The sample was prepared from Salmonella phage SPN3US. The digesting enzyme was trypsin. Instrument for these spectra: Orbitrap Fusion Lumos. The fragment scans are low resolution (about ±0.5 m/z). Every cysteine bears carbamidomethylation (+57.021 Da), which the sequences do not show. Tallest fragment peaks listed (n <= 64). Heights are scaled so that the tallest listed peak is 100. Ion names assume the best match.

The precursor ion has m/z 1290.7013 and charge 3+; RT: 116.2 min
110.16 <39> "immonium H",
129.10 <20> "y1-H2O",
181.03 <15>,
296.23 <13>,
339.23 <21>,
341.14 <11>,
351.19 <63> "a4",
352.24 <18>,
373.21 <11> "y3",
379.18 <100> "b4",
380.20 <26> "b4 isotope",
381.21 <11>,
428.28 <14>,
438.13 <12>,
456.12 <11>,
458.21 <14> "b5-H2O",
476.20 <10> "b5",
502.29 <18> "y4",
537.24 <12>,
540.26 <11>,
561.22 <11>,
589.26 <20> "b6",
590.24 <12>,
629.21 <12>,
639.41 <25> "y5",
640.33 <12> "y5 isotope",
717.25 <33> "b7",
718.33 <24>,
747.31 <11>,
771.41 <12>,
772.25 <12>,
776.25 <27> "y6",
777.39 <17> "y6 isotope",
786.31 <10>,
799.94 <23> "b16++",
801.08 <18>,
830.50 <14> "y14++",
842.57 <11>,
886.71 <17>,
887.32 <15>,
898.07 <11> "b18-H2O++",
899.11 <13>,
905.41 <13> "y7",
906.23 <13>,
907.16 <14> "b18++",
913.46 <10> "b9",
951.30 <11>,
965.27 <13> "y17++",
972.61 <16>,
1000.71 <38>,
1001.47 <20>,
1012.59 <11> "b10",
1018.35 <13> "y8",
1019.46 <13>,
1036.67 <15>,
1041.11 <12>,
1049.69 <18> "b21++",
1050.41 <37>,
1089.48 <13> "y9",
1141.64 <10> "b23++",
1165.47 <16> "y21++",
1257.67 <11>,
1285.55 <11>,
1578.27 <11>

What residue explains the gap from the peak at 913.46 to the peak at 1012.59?
Gap: 99.13 | Match: valine (V) | Residue mass: 99.07

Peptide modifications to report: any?
Negative.

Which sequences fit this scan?
GLAHPLKPVVMLGNNGLTEGVLAEIEQALEHHELIK (confident, 99%)

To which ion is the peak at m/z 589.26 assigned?
Identity of m/z 589.26: b6 - the first 6 residues (GLAHPL), charge 1+.